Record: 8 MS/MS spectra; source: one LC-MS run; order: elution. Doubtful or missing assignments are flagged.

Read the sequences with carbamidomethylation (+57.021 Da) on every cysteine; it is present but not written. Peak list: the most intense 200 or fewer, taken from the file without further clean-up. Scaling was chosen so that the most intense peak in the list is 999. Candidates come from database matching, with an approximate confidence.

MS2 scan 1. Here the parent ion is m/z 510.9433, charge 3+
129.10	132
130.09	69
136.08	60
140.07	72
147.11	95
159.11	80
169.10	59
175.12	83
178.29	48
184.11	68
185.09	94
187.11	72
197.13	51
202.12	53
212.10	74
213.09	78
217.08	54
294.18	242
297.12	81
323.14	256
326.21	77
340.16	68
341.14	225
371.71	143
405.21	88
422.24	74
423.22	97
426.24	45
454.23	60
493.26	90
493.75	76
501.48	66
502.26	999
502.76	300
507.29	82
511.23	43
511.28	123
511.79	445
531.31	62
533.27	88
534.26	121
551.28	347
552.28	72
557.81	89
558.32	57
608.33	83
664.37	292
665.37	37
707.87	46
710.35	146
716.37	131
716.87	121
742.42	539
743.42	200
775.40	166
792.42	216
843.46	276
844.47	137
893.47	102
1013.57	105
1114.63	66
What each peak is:
y1+ 175.12
y6+ 742.42
y6++ 371.71
y7+ 843.46
y7++ 422.24
y9+ 1013.57
y9++ 507.29
y10+ 1114.63
y10++ 557.81
y11++ 608.33
y13++ 716.37
b2+ 187.11
y13-NH3++ 707.87
b2-H2O+ 169.10
a2+ 159.11
PDQ internal 341.14
y10++ 13C 558.32
y13++ 13C 716.87
y6+ 13C 743.42
y7+ 13C 844.47
Proposed peptide: VSETTGLTPDQVKR
Estimated probability: 99%
PTMs: none | Chemical formula: C64H111N19O24 | Monoisotopic mass: 1529.8049 Da | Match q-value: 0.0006 | Residues whose order the peaks leave open: G6-L7, P9-K13

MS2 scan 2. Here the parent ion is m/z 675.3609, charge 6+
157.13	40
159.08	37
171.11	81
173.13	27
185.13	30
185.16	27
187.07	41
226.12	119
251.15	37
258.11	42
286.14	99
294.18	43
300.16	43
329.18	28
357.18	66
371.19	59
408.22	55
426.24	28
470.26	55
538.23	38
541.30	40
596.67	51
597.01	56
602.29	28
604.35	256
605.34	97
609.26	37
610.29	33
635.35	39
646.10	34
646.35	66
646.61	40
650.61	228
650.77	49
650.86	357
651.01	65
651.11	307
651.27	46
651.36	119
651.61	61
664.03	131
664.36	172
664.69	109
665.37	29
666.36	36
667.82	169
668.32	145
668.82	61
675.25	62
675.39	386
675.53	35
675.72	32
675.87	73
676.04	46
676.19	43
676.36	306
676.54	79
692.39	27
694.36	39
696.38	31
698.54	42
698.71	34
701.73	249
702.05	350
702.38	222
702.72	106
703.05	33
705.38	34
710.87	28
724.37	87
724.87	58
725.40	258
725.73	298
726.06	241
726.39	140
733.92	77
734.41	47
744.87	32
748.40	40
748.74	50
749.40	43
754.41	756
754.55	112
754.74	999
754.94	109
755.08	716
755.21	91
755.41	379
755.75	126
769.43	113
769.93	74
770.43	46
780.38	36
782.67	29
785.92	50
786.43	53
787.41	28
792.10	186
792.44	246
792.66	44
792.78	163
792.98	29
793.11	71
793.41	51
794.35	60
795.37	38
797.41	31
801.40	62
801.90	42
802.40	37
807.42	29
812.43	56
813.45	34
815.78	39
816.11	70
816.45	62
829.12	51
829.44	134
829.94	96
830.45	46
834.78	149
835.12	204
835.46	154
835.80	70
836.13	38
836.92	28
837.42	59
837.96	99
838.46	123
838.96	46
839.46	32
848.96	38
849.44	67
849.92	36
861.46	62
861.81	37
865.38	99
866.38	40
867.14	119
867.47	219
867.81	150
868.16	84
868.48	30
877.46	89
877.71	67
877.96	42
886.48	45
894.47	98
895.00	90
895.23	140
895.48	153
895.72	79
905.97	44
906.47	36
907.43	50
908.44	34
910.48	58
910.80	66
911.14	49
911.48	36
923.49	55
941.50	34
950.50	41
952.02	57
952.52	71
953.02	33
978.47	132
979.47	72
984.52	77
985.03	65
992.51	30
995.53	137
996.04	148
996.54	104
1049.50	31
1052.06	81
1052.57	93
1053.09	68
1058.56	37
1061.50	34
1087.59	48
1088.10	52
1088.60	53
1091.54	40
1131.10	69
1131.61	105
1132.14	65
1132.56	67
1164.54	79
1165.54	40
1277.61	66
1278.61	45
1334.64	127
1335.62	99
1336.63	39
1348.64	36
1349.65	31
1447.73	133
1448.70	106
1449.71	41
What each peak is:
y2+ 294.18
y3+ 408.22
y5+ 604.35
y11++ 733.92
y12++ 769.43
y13++ 837.96
y14+++ 596.67
y15++ 952.02
y16++ 995.53
y16+++ 664.03
y17+++ 701.73
y18++ 1087.59
y18+++ 725.40
y19++ 1131.10
y19+++ 754.41
y20+++ 792.10
y21+++ 815.78
y22+++ 834.78
y23+++ 867.14
b2+ 171.11
b3+ 286.14
b4+ 357.18
b5+ 470.26
b6+ 541.30
b9+ 797.41
b14+ 1334.64
b14++ 667.82
b15+ 1447.73
b15++ 724.37
b17++ 801.40
b18++ 836.92
y13-NH3++ 829.44
b9-NH3+ 780.38
a4+ 329.18
AL-CO internal 157.13
SA internal 159.08
AL internal 185.13
AD internal 187.07
PGA internal 226.12
HL internal 251.15
ADA internal 258.11
DAL internal 300.16
ADAL internal 371.19
PGALS internal 426.24
y14+++ 13C 597.01
y5+ 13C 605.34
y16+++ 13C 664.36
y16+++ 13C2 664.69
b14++ 13C 668.32
b14++ 13C2 668.82
b15++ 13C 724.87
y18+++ 13C 725.73
y18+++ 13C2 726.06
y18+++ 13C3 726.39
y19+++ 13C 754.74
y19+++ 13C2 755.08
y19+++ 13C3 755.41
y12++ 13C 769.93
y12++ 13C2 770.43
y20+++ 13C 792.44
y20+++ 13C2 792.78
y20+++ 13C3 793.11
b17++ 13C 801.90
b17++ 13C2 802.40
y21+++ 13C 816.11
y21+++ 13C2 816.45
y13-NH3++ 13C 829.94
y13-NH3++ 13C2 830.45
y22+++ 13C 835.12
b18++ 13C 837.42
y13++ 13C 838.46
y23+++ 13C 867.47
y23+++ 13C2 867.81
y15++ 13C 952.52
y15++ 13C2 953.02
y16++ 13C 996.04
y16++ 13C2 996.54
y19++ 13C 1131.61
Proposed peptide: VADALANAAGHLDDLPGALSALSDLHAHK[GG]LRVDPVNFK with an M+1 precursor
Estimated probability: 99%
PTMs: a diglycine remnant of ubiquitin on K29 | Chemical formula: C178H285N53O55 | Monoisotopic mass: 4045.1134 Da | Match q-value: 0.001 | Residues whose order the peaks leave open: V1-A2, N7-A9, G10-D14, H28-D33, P34-V35, F37-K38

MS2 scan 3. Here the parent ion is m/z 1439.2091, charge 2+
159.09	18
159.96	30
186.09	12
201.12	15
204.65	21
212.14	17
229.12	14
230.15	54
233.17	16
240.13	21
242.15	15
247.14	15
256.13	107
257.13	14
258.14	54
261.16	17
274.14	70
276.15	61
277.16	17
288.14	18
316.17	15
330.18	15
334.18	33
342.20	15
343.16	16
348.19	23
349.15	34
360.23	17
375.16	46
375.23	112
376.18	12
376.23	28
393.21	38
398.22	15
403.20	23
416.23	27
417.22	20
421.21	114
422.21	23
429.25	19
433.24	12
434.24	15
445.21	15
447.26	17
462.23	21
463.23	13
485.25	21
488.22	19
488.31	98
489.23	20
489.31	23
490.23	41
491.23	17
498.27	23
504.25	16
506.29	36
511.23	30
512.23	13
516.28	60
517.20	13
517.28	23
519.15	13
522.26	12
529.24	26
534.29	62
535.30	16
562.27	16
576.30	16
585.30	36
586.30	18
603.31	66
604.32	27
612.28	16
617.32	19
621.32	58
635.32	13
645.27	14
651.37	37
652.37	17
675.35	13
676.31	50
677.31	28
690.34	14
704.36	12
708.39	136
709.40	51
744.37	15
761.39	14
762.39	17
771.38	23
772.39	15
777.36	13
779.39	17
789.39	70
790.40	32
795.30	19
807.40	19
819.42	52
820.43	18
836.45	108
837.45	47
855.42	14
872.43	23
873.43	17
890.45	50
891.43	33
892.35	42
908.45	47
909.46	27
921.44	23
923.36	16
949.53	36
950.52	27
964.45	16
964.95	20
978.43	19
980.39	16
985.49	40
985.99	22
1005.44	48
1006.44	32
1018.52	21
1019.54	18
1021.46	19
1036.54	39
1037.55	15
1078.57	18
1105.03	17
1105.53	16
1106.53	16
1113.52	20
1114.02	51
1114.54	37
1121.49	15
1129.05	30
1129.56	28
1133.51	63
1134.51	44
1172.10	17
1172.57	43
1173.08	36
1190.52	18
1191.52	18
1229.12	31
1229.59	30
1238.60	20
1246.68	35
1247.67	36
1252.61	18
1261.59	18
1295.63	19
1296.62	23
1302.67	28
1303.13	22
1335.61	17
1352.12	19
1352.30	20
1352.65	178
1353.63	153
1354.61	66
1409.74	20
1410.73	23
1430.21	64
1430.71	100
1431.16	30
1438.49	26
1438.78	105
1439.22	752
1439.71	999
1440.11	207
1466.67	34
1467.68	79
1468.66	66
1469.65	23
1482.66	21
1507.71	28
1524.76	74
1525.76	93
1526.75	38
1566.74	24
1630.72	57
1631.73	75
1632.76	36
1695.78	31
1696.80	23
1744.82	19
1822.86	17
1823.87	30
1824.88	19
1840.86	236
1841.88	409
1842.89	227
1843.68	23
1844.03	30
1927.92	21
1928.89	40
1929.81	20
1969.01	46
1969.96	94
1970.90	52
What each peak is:
y2+ 276.15
y3+ 375.23
y4+ 488.31
y5+ 651.37
y6+ 708.39
y7+ 836.45
y8+ 949.53
y9+ 1078.57
y10+ 1238.60
y11+ 1295.63
y12+ 1352.65
y13+ 1467.68
y14+ 1630.72
y15++ 872.43
y16+ 1840.86
y17+ 1969.01
b3+ 274.14
b4+ 421.21
b5+ 534.29
b6+ 621.32
b7+ 807.40
b8+ 908.45
b9+ 1036.54
b11+ 1246.68
b12+ 1409.74
b13+ 1524.76
b17+ 1927.92
b17++ 964.45
b20++ 1113.52
y2-H2O+ 258.14
y7-NH3+ 819.42
y12-NH3+ 1335.61
y16-H2O+ 1822.86
y16-NH3+ 1823.87
b3-H2O+ 256.13
b4-H2O+ 403.20
b5-H2O+ 516.28
b6-H2O+ 603.31
b7-H2O+ 789.39
b8-H2O+ 890.45
b9-H2O+ 1018.52
b9-NH3+ 1019.54
b13-NH3+ 1507.71
b20-NH3++ 1105.03
a4+ 393.21
a5+ 506.29
parent-NH3++ 1430.21
QG internal 186.09
LS internal 201.12
TK-H2O internal 212.14
VE internal 229.12
TK internal 230.15
FL-CO internal 233.17
IQ internal 242.15
VF internal 247.14
FL internal 261.16
WT internal 288.14
SVF-H2O internal 316.17
FLS-H2O internal 330.18
SVF internal 334.18
IVE internal 342.20
FLS internal 348.19
QGY internal 349.15
VFL internal 360.23
SWT internal 375.16
WTK-H2O internal 398.22
WTK internal 416.23
GYIV internal 433.24
SVFL internal 447.26
IQGY internal 462.23
PIYD internal 489.23
imm. W 159.09
b3-H2O+ 13C 257.13
y2+ 13C 277.16
y3+ 13C 376.23
b4+ 13C 422.21
y4+ 13C 489.31
b5-H2O+ 13C 517.28
b5+ 13C 535.30
b6-H2O+ 13C 604.32
y5+ 13C 652.37
y6+ 13C 709.40
b7-H2O+ 13C 790.40
y7-NH3+ 13C 820.43
y7+ 13C 837.45
b8+ 13C 909.46
b17++ 13C 964.95
b20-NH3++ 13C 1105.53
b20++ 13C 1114.02
b11+ 13C 1247.67
b12+ 13C 1410.73
parent-NH3++ 13C 1430.71
b13+ 13C 1525.76
b13+ 13C2 1526.75
y14+ 13C 1631.73
y16-NH3+ 13C 1824.88
Proposed peptide: SSVFLSWTKPIYDGGCEIQGYIVEK with an M+1 precursor
Estimated probability: 95%
PTMs: only the fixed ones | Chemical formula: C132H198N30O40S | Monoisotopic mass: 2875.4102 Da | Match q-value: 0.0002 | Residues whose order the peaks leave open: S1-V3, E24-K25

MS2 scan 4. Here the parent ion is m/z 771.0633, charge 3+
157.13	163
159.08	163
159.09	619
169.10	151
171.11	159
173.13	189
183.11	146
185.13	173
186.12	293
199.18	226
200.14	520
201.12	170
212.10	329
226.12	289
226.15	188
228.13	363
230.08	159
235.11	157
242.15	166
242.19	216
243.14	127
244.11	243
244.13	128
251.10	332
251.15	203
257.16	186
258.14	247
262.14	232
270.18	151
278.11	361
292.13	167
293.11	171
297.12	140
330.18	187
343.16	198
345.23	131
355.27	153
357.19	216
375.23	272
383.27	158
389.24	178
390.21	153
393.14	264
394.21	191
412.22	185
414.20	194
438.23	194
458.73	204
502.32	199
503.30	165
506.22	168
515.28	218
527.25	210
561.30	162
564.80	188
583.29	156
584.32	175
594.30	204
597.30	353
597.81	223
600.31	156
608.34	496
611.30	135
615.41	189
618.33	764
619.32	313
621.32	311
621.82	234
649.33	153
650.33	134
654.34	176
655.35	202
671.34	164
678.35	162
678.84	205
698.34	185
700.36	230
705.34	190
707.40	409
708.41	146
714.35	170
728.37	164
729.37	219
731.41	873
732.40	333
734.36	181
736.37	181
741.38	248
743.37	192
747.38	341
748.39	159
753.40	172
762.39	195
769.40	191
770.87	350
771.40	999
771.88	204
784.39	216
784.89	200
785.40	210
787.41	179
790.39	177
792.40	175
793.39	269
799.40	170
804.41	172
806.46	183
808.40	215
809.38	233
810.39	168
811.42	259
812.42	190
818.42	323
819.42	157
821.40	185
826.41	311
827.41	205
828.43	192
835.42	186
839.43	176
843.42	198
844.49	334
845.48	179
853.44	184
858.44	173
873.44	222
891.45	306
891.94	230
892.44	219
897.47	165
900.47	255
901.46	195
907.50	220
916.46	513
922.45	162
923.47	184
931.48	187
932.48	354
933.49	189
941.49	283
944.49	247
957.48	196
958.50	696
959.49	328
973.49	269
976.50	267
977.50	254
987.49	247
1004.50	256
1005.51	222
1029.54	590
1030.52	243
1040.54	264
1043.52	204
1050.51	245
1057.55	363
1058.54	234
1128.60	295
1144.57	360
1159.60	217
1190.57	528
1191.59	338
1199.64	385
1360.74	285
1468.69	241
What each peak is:
y2+ 262.14
y3+ 375.23
y4+ 561.30
y5+ 618.33
y6+ 731.41
y7+ 844.49
b2+ 235.11
b5+ 584.32
b6+ 747.38
b7+ 818.42
b8++ 438.23
b9+ 976.50
b11+ 1190.57
b13++ 734.36
y2-H2O+ 244.13
y5-H2O+ 600.31
y17-H2O++ 973.49
y18-NH3++ 1030.52
b3-H2O+ 330.18
b6-H2O+ 729.37
b10-H2O+ 1057.55
GTV internal 258.14
YAG internal 292.13
IGW internal 357.19
DYN internal 393.14
imm. W 159.09
b6+ 13C 748.39
b7+ 13C 819.42
b9+ 13C 977.50
Proposed peptide: FSLVHYAGTVDYNIIGWLDK
Estimated probability: 99%
PTMs: none | Chemical formula: C110H159N25O30 | Monoisotopic mass: 2310.1685 Da | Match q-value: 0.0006 | Residues whose order the peaks leave open: F1-S2, L3-H5, V10-D11, Y12-N13, D19-K20

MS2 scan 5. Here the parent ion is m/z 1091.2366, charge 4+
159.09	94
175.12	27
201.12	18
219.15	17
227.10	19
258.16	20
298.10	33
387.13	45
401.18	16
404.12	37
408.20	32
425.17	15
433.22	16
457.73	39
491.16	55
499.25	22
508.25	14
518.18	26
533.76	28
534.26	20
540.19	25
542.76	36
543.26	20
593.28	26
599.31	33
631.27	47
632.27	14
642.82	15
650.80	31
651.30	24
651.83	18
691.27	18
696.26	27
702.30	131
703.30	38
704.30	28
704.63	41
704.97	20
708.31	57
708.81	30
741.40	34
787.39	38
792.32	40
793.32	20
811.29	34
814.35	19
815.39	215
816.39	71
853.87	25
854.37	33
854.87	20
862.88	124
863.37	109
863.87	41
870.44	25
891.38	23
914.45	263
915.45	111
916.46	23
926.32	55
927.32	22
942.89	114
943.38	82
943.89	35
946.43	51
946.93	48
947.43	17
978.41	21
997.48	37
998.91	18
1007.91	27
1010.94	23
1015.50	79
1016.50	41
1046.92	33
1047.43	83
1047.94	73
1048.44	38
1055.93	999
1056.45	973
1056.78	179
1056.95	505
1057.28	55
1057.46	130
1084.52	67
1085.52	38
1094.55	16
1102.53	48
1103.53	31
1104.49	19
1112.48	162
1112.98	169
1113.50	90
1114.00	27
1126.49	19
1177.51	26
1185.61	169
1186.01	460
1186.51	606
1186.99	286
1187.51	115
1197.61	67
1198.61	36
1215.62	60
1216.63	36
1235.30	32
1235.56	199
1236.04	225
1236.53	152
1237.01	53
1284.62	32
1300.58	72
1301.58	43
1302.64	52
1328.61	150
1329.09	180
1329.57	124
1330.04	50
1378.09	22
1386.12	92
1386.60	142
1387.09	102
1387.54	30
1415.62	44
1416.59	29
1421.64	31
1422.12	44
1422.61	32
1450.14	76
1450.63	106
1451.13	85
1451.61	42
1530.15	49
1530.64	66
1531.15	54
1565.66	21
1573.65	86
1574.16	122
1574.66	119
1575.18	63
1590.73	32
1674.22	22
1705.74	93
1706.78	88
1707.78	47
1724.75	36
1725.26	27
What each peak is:
y1+ 175.12
y5+ 741.40
y6+ 870.44
y8++ 593.28
y9+ 1300.58
y9++ 650.80
y10+ 1415.62
y10++ 708.31
y12++ 814.35
y13+ 1724.75
y13++ 862.88
y14++ 942.89
y16++ 1055.93
y17++ 1112.48
y18++ 1186.01
y19++ 1235.56
y20++ 1328.61
y21++ 1386.12
y22++ 1421.64
y23++ 1450.14
y24++ 1530.15
y25++ 1573.65
b2+ 298.10
b4+ 518.18
b5+ 631.27
b6+ 702.30
b7+ 815.39
b7++ 408.20
b8+ 914.45
b8++ 457.73
b9+ 1015.50
b9++ 508.25
b10+ 1102.53
b11+ 1215.62
b12+ 1302.64
b12++ 651.83
b15+ 1590.73
b16+ 1705.74
b17++ 946.43
y13-H2O++ 853.87
y13-NH3++ 854.37
y15-NH3++ 998.91
y16-H2O++ 1046.92
y16-NH3++ 1047.43
y18-NH3++ 1177.51
b9-H2O+ 997.48
b9-H2O++ 499.25
b10-H2O+ 1084.52
b10-H2O++ 542.76
b11-H2O+ 1197.61
b11-H2O++ 599.31
b12-H2O+ 1284.62
b12-H2O++ 642.82
a7+ 787.39
VT internal 201.12
PE internal 227.10
PEC internal 387.13
DWV internal 401.18
CGAD internal 404.12
PPDD internal 425.17
WVF internal 433.22
PPDDD internal 540.19
imm. W 159.09
b10-H2O++ 13C 543.26
b5+ 13C 632.27
y9++ 13C 651.30
b6+ 13C 703.30
b6+ 13C2 704.30
y10++ 13C 708.81
b7+ 13C 816.39
y13-NH3++ 13C 854.87
y13++ 13C 863.37
b8+ 13C 915.45
b8+ 13C2 916.46
y14++ 13C 943.38
y14++ 13C2 943.89
b17++ 13C 946.93
b17++ 13C2 947.43
b9+ 13C 1016.50
y16-NH3++ 13C 1047.94
y16-NH3++ 13C2 1048.44
b10-H2O+ 13C 1085.52
b10+ 13C 1103.53
y17++ 13C 1112.98
y18++ 13C 1186.51
b11-H2O+ 13C 1198.61
b11+ 13C 1216.63
y9+ 13C 1301.58
y24++ 13C 1530.64
y24++ 13C2 1531.15
y25++ 13C 1574.16
y25++ 13C2 1574.66
Proposed peptide: HCGYLALVTSLSCGADWVFIPECPPDDDWEEHLCRR with an M+1 precursor
Estimated probability: 99%
PTMs: only the fixed ones | Chemical formula: C190H278N52O59S4 | Monoisotopic mass: 4359.9235 Da | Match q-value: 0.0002 | Residues whose order the peaks leave open: H1-C2, G3-Y4, P21-E22, P25-D26, W29-E30, H32-R35

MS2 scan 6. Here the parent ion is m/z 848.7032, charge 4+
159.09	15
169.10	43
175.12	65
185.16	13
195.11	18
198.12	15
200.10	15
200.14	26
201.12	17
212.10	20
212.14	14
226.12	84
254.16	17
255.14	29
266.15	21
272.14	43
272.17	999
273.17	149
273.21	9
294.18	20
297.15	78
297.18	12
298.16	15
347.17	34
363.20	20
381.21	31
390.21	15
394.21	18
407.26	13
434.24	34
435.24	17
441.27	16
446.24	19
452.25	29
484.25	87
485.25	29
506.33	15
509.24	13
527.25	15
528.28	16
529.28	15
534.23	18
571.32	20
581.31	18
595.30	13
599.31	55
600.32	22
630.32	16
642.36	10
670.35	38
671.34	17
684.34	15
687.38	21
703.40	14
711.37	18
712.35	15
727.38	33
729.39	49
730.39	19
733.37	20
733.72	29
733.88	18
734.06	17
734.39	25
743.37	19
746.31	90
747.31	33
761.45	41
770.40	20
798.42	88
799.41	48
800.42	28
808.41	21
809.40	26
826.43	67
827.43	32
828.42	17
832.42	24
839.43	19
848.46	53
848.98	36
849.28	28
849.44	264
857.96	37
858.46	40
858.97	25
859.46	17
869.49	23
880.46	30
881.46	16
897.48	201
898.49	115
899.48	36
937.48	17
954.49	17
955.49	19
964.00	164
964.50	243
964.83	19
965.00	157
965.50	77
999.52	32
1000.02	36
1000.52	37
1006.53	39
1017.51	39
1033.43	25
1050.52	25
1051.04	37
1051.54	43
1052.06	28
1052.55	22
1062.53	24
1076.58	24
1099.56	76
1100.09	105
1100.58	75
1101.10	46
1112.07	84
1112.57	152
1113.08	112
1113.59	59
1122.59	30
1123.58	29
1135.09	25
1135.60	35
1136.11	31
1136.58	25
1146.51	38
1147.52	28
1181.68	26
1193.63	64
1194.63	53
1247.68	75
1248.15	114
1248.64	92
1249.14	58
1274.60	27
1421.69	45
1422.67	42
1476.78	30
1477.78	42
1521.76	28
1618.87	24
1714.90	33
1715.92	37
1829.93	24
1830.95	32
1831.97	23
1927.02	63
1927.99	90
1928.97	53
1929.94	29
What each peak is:
y1+ 175.12
y2+ 272.17
y4+ 484.25
y8++ 509.24
y18++ 1051.04
y19++ 1099.56
y20++ 1135.09
y22++ 1247.68
b2+ 169.10
b3+ 266.15
b5+ 452.25
b6+ 599.31
b7+ 670.35
b8+ 798.42
b9+ 897.48
b11+ 1122.59
b12+ 1193.63
y2-H2O+ 254.16
y2-NH3+ 255.14
b5-H2O+ 434.24
b6-H2O+ 581.31
b9-NH3+ 880.46
a6+ 571.32
a7+ 642.36
a9+ 869.49
PPV internal 294.18
PQA internal 297.15
FAQ internal 347.17
PPSV internal 381.21
PQAP internal 394.21
PPVL internal 407.26
VFAQ internal 446.24
PPVLV internal 506.33
PPSVF internal 528.28
DFRD internal 534.23
PSVFAQ internal 630.32
y2+ 13C 273.17
PQA internal 13C 298.16
y4+ 13C 485.25
PPSVF internal 13C 529.28
b6+ 13C 600.32
b9+ 13C 898.49
b9+ 13C2 899.48
y18++ 13C 1051.54
b12+ 13C 1194.63
Proposed peptide: APPSVFAQVPQAPPVLVFKLTADFRDDPDPR with an M+1 precursor
Estimated probability: 90%
PTMs: none | Chemical formula: C157H240N40O44 | Monoisotopic mass: 3389.7772 Da | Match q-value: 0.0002 | Residues whose order the peaks leave open: A1-P2, S4-V5, P10-Q11, P14-D23, F24-D27, P28-D29

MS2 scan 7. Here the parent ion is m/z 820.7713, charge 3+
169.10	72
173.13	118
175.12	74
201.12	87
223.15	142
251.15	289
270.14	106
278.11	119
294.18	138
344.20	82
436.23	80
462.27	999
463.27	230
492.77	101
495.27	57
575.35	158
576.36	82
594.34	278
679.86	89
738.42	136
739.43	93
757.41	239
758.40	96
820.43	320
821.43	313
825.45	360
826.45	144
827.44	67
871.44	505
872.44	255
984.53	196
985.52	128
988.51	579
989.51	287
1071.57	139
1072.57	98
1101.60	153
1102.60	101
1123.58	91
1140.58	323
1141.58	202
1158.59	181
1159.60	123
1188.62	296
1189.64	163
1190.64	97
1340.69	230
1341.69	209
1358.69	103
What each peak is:
y2+ 294.18
y4+ 462.27
y5+ 575.35
y6+ 738.42
y7+ 825.45
y8+ 988.51
y9+ 1101.60
y10+ 1188.62
b2+ 251.15
b4+ 495.27
b5+ 594.34
b6+ 757.41
b7+ 871.44
b7++ 436.23
b8+ 984.53
b8++ 492.77
b9+ 1071.57
b10+ 1158.59
b12+ 1358.69
b12++ 679.86
b10-H2O+ 1140.58
b12-H2O+ 1340.69
a2+ 223.15
parent+++ 820.43
PA internal 169.10
LS-CO internal 173.13
LS internal 201.12
YN internal 278.11
PFV internal 344.20
y4+ 13C 463.27
y6+ 13C 739.43
y7+ 13C 826.45
b7+ 13C 872.44
y8+ 13C 989.51
b9+ 13C 1072.57
y9+ 13C 1102.60
b10-H2O+ 13C 1141.58
b10+ 13C 1159.60
y10+ 13C 1189.64
y10+ 13C2 1190.64
b12-H2O+ 13C 1341.69
Proposed peptide: HLPFVYNLSSISIYSYLPAFK with an M+1 precursor
Estimated probability: 99%
PTMs: none | Chemical formula: C121H175N25O30 | Monoisotopic mass: 2458.2937 Da | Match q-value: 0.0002 | Residues whose order the peaks leave open: H1-L2, P3-F4, P18-A19, F20-K21

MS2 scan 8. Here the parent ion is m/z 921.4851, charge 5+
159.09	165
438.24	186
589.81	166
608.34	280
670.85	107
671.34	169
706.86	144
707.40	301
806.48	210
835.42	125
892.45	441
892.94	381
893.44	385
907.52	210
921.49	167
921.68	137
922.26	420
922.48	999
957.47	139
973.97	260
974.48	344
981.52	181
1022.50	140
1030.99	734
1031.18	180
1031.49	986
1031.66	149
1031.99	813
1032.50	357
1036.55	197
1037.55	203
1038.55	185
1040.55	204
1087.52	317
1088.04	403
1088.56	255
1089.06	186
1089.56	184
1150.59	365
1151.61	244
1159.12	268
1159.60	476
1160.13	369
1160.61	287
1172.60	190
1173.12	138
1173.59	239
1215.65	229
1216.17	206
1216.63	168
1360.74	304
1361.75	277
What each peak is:
y3+ 438.24
y5+ 608.34
y6+ 707.40
y7+ 806.48
y8+ 907.52
y9+ 1036.55
y10+ 1150.59
y12+ 1360.74
imm. W 159.09
y9+ 13C 1037.55
y9+ 13C2 1038.55
y12+ 13C 1361.75
Proposed peptide: QEAHFSLVHYAGTVDYNILGWLQKNK[GG]DPLNETVVGLYQK with an M+1 precursor
Estimated probability: 30%
Next best: QEAHFSLVHYAGTVDYNILGWLQK[GG]NKDPLNETVVGLYQK with an M+1 precursor (20%)
Localization is not certain.

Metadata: Species sampled: Mus musculus. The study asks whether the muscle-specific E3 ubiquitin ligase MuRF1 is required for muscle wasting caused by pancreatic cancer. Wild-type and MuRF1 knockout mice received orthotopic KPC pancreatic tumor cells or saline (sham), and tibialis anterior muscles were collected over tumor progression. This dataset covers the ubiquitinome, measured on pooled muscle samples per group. Recorded for this sample: material: tibialis anterior muscle (pooled); extract: diGly (K-ε-GG) ubiquitin remnant peptide enrichment. Protease for the digest: trypsin. Fragmentation by HCD; spectra measured on Orbitrap Fusion Lumos.